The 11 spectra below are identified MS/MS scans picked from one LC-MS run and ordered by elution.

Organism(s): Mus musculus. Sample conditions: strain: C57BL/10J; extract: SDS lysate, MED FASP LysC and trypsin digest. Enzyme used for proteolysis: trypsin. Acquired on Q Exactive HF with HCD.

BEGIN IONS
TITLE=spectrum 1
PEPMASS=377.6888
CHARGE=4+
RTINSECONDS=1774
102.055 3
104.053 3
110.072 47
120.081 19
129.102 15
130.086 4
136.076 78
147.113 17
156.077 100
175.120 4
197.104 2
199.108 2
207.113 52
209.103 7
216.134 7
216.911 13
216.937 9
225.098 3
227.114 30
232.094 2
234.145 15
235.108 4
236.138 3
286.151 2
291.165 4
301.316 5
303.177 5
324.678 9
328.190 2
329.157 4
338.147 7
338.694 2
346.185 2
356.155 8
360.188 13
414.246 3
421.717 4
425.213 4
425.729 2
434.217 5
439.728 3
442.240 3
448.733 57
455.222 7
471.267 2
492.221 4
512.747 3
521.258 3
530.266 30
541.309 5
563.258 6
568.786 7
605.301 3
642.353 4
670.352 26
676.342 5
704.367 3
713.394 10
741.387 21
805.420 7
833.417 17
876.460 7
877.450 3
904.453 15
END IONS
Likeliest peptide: FSHLSRNMTMQR
Probability correct: 90%
Other possibilities: none in contention
Assigned peaks:
104.053: immonium M
110.072: immonium H
120.081: immonium F
175.120: y1
207.113: a2
235.108: b2
286.151: y2-17
303.177: y2
421.717: b7^2
425.213: y10^3
434.217: y3
471.267: LSRN internal
568.786: y9^2

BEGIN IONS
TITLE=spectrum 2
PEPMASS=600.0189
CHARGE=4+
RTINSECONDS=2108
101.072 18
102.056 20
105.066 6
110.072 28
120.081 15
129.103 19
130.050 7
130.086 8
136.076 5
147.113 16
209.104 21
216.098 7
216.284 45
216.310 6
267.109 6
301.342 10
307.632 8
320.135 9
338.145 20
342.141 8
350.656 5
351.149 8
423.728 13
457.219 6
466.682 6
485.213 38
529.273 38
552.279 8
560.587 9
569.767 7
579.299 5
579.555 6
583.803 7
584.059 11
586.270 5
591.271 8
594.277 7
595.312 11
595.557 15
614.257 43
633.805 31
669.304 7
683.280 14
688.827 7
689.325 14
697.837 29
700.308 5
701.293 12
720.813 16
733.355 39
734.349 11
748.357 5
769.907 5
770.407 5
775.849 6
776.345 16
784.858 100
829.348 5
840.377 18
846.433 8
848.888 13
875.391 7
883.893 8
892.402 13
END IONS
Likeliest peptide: HAEFESQCAQYAADRREEEK
Probability correct: 99%
Other possibilities: none in contention
Assigned peaks:
101.072: immonium Q
102.056: immonium E
110.072: immonium H
120.081: immonium F
129.103: y1-18
130.086: y1-17
136.076: immonium Y
147.113: y1
209.104: b2
216.098: SQ internal
307.632: b5^2
320.135: b3-18
338.145: b3
342.141: b6-18^2
351.149: b6^2
423.728: y6^2
457.219: a4
466.682: b8^2
485.213: b4
552.279: y9^2
614.257: b5
633.805: y10^2
683.280: b12^2
688.827: y11-18^2
689.325: y11-17^2
697.837: y11^2
701.293: b6
733.355: y12^2
775.849: y13-18^2
776.345: y13-17^2
784.858: y13^2
829.348: b7
840.377: y14-17^2
846.433: y6
848.888: y14^2
883.893: y15-17^2
892.402: y15^2

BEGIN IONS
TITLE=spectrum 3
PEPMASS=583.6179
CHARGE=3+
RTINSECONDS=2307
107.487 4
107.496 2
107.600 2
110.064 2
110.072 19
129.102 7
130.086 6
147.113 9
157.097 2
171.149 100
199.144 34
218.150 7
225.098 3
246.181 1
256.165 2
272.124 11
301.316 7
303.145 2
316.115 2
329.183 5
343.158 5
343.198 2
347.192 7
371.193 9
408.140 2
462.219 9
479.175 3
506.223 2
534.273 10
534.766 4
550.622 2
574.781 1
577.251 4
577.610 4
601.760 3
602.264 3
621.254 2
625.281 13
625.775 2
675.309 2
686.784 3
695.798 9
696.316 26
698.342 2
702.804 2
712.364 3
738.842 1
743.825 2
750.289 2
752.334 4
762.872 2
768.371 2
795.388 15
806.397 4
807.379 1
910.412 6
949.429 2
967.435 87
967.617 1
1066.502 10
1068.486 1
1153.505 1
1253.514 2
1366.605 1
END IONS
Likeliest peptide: HSETFTRDNNMGLVK
Probability correct: 90%
Other possibilities: none in contention
Assigned peaks:
110.072: immonium H
129.102: y1-18
130.086: y1-17
147.113: y1
225.098: b2
246.181: y2
577.610: p-18^3
601.760: b10^2
602.264: b5
686.784: b12-18^2
695.798: b12^2
698.342: y12^2
743.825: b13-17^2
752.334: b13^2
762.872: y13^2
806.397: y14^2
Probable second peptide in the scan: VVGDVAYDEAK/2 at m/z 583.29, with b2 199.144, y2 218.150, b3 256.165, y3 347.192, b4 371.193, y4 462.219, y5 625.281, y6 696.316, y7 795.388, y8 910.412, y9 967.435, y10 1066.502

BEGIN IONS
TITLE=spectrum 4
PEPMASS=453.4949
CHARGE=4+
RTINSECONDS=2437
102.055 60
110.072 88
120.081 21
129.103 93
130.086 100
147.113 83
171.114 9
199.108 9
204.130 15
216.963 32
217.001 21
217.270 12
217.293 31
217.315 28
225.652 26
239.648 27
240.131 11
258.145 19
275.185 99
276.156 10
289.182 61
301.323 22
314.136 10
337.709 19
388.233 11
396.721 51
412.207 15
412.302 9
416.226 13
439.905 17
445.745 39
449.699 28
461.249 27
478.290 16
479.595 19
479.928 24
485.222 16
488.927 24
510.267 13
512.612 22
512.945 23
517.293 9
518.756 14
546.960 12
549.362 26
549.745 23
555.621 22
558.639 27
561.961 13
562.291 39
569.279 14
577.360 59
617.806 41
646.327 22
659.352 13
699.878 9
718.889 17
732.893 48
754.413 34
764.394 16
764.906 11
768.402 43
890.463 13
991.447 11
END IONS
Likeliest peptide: HLRAVPTDEARAFAEK
Probability correct: 99%
Other possibilities: none in contention
Assigned peaks:
102.055: immonium E
110.072: immonium H
120.081: immonium F
129.103: y1-18
130.086: y1-17
147.113: y1
171.114: AV internal
199.108: PT internal
204.130: b3^2
239.648: b4^2
258.145: y2-18
276.156: y2
289.182: b5^2
314.136: PTD internal
337.709: b6^2
388.233: b7^2
396.721: y7^2
412.207: y11^3
416.226: b11^3
439.905: b12^3
445.745: b8^2
478.290: b4
488.927: b13^3
510.267: b9^2
512.612: b14^3
512.945: b14^3 13C
518.756: y9^2
549.362: a5
555.621: b15^3
558.639: y15^3
569.279: y10^2
577.360: b5
617.806: y11^2
659.352: b12^2
732.893: b13^2
768.402: b14^2

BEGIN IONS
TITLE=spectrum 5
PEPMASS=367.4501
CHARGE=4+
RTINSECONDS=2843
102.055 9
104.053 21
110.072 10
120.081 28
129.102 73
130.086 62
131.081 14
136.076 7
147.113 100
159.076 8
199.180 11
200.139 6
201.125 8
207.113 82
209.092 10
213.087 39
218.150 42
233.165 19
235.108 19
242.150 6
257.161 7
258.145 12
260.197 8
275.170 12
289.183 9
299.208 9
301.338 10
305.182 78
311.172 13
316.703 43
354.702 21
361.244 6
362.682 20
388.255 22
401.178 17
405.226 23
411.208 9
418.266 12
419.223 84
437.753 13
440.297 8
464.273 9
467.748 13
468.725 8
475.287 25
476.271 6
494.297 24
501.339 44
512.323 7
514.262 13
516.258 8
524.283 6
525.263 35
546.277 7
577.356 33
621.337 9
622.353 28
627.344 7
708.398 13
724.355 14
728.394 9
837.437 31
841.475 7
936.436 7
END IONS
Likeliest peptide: LGLRHMEPDLSAK
Probability correct: 99%
Other possibilities: none in contention
Assigned peaks:
102.055: immonium E
104.053: immonium M
110.072: immonium H
129.102: y1-18
130.086: y1-17
131.081: SA-28 internal
147.113: y1
159.076: SA internal
200.139: y2-18
201.125: y2-17
213.087: PD internal
218.150: y2
258.145: y5-18^2
289.183: b5^2
305.182: y3
354.702: b6^2
418.266: y4
419.223: b7^2
440.297: b4
464.273: GLRH internal
467.748: b8^2
525.263: b9^2
577.356: b5
708.398: b6
837.437: b7

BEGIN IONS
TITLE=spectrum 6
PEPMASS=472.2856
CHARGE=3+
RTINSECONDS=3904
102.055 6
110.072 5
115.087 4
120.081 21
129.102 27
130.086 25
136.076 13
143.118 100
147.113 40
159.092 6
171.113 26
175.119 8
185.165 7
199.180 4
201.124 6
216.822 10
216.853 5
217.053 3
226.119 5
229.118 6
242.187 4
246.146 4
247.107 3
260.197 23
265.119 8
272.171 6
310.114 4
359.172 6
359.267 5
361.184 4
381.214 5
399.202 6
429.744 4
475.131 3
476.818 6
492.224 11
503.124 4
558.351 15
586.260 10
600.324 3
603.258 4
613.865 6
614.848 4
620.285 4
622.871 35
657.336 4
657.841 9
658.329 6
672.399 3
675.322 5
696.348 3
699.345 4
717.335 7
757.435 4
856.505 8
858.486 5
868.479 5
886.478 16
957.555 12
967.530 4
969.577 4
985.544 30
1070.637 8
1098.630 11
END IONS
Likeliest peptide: AVEYAVRGPIVLK
Probability correct: 99%
Other possibilities: none in contention
Assigned peaks:
102.055: immonium E
129.102: y1-18
130.086: y1-17
136.076: immonium Y
143.118: a2
147.113: y1
171.113: b2
201.124: VE-28 internal
229.118: VE internal
242.187: y2-18
260.197: y2
359.267: y3
476.818: y9^2
558.351: y10^2
613.865: y11-18^2
622.871: y11^2
672.399: y12^2

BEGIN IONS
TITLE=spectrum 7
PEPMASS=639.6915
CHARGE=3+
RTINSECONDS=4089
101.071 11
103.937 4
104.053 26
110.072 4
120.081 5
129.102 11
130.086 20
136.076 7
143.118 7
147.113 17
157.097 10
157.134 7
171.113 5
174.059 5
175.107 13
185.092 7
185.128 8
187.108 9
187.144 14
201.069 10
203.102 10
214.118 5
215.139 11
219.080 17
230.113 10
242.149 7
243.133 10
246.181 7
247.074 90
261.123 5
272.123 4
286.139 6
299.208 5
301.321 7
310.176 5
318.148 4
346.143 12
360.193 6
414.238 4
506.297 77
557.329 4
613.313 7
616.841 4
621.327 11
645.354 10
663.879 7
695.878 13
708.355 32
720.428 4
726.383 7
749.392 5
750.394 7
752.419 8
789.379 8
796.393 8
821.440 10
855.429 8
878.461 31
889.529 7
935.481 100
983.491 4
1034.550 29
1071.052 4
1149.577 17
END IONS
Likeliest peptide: LATQLTGPVM[Oxidation]PIRNVYK
Probability correct: 99%
Other possibilities: none in contention
Assigned peaks:
101.071: immonium Q
104.053: immonium M
129.102: y1-18
130.086: y1-17
136.076: immonium Y
147.113: y1
157.134: a2
185.128: b2
310.176: y2
414.238: b4
616.841: y10^2
645.354: y11^2
663.879: y12-64^2
695.878: y12^2
752.419: y13^2
889.529: y7

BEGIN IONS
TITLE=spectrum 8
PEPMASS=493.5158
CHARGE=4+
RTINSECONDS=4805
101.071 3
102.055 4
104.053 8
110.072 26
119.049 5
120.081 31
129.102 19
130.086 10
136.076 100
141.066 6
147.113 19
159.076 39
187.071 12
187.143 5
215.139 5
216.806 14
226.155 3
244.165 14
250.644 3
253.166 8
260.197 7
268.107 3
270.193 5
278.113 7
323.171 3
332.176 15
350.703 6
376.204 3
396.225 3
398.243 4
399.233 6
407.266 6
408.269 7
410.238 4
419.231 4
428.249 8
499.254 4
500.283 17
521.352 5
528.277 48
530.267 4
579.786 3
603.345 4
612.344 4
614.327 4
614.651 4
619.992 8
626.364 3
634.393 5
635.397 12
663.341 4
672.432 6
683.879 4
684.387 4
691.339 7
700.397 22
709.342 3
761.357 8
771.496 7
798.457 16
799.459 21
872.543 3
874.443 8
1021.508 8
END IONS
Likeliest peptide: IQRVDFDIFHPSLQQK
Probability correct: 90%
Other possibilities: none in contention
Assigned peaks:
101.071: immonium Q
110.072: immonium H
120.081: immonium F
129.102: y1-18
130.086: y1-17
147.113: y1
350.703: y6^2
419.231: y7^2
603.345: y5
612.344: b5
619.992: y15^3
700.397: y6
874.443: b7

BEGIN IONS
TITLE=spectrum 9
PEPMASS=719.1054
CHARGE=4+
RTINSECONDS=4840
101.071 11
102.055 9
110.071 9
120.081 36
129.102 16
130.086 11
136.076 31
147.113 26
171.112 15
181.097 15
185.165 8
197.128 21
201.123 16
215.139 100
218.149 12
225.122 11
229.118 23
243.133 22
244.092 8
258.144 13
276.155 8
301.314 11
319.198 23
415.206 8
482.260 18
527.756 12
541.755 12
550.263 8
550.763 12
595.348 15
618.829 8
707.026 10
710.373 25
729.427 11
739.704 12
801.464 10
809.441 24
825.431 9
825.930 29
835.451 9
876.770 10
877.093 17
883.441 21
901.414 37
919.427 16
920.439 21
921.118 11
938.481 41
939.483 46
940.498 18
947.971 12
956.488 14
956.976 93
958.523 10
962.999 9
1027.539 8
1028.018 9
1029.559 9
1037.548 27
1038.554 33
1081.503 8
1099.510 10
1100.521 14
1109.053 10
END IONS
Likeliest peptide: IDQNWYEGEHHGRVGIFPISYVEK
Probability correct: 90%
Other possibilities: none in contention
Assigned peaks:
101.071: immonium Q
102.055: immonium E
110.071: immonium H
120.081: immonium F
129.102: y1-18
130.086: y1-17
136.076: immonium Y
147.113: y1
201.123: a2
229.118: b2
258.144: y2-18
276.155: y2
739.704: y19^3
835.451: y7
962.999: y17^2
1109.053: y19^2
Probable second peptide in the scan: EIFDSRGNPTVEVDLYTAK/3 at m/z 718.69, with y2 218.149, b2 243.133, y3 319.198, y4 482.260, y6 710.373, y7 809.441, b8 919.427, y8 938.481, y9 1037.548

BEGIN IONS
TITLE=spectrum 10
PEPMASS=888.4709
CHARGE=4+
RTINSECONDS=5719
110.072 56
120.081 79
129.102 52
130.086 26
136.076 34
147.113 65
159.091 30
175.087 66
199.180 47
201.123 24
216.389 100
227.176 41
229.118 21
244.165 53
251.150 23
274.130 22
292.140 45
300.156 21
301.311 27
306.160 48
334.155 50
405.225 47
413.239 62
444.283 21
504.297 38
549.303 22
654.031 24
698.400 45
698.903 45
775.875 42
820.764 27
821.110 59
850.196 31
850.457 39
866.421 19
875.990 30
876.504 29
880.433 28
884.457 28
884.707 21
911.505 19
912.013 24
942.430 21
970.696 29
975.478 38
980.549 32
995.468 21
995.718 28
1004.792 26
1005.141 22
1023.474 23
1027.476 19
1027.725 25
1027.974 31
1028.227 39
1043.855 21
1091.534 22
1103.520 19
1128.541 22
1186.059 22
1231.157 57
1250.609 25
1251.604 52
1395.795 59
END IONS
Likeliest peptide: GPHLVQSDGTVPFWAHAGNAIPSADQIRIAPSLK
Probability correct: 90%
Other possibilities: none in contention
Assigned peaks:
110.072: immonium H
120.081: immonium F
129.102: y1-18
130.086: y1-17
147.113: y1
159.091: immonium W
274.130: b3-18
292.140: b3
405.225: b4
444.283: y4
504.297: b5
698.400: y13^2
698.903: y13^2 13C
820.764: y23^3
875.990: y17^2
911.505: y18^2
912.013: y18^2 13C
1091.534: b11
1395.795: y13

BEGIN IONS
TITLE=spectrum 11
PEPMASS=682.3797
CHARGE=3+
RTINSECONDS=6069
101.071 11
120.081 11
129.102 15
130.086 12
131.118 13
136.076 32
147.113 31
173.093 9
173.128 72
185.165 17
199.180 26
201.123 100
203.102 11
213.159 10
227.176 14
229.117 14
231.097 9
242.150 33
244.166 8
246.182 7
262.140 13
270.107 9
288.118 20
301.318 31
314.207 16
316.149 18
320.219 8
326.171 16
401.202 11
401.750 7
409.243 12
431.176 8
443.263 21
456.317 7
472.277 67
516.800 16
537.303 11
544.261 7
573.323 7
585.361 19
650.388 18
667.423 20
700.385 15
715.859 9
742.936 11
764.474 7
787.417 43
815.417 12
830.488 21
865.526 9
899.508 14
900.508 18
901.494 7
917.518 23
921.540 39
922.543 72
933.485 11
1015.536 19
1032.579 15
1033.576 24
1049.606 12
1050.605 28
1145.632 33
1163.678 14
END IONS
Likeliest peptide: VLARNLYSLDLSDLPLDK
Probability correct: 99%
Other possibilities: none in contention
Assigned peaks:
129.102: y1-18
130.086: y1-17
136.076: immonium Y
147.113: y1
185.165: a2
213.159: b2
262.140: y2
316.149: SLD internal
326.171: DLP internal
431.176: DLSD internal
472.277: y4
573.323: b10^2
585.361: y5
667.423: b6
700.385: y6
787.417: y7
830.488: b7
899.508: b8-18
900.508: y8
917.518: b8
1015.536: y9
1145.632: b10
Probable second peptide in the scan: SLLQGTILQYVK/2 at m/z 681.90, with b2 201.123, y2 246.182, b3 314.207, y3 409.243, y4 537.303, y5 650.388, y8 921.540